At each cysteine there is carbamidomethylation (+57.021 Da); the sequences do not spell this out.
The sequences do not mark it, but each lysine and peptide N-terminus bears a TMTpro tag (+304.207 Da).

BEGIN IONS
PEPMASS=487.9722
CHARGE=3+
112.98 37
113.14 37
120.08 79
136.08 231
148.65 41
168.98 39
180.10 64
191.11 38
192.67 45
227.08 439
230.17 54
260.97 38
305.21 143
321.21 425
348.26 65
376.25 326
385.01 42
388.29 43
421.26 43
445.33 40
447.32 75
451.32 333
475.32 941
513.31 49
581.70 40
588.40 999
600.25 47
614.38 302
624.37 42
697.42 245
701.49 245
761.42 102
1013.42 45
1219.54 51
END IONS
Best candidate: AVLIM[Oxidation]YK
Confidence: 99%
Modifications: oxidation on M5 | Calculated monoisotopic mass: 1460.8922 Da | Matched intensity: 69% | Protein: AP-3 complex subunit delta-1 (Ap3d1, F7F0K5) | Position in protein: 166-172 | Neutral mass: 1460.895 Da
Fragment ions:
imm Y	136.08
cleaved tag	305.21
a1+	348.26
b1+	376.25
a2+	447.32
y1+	451.32
b2+	475.32
b3+	588.40
y2+	614.38
y3-CH4SO+	697.42
b4+	701.49
y3+	761.42

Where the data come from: The sample derives from Rattus norvegicus. Photo-proximity labeling with antibody-conjugated flavin photocatalysts was used in live primary rat neurons to biotinylate and recover proteins near the GluA1 subunit of AMPA receptors. Enriched proteins were quantified by TMT multiplexed proteomics to find interactors, leading to a calcium sensor involved in homeostatic plasticity. Sample details: material: primary neurons. The digest was prepared with trypsin. Spectra from Orbitrap Exploris 480. Fragments with a clear isotope pattern were recalculated as singly charged ions.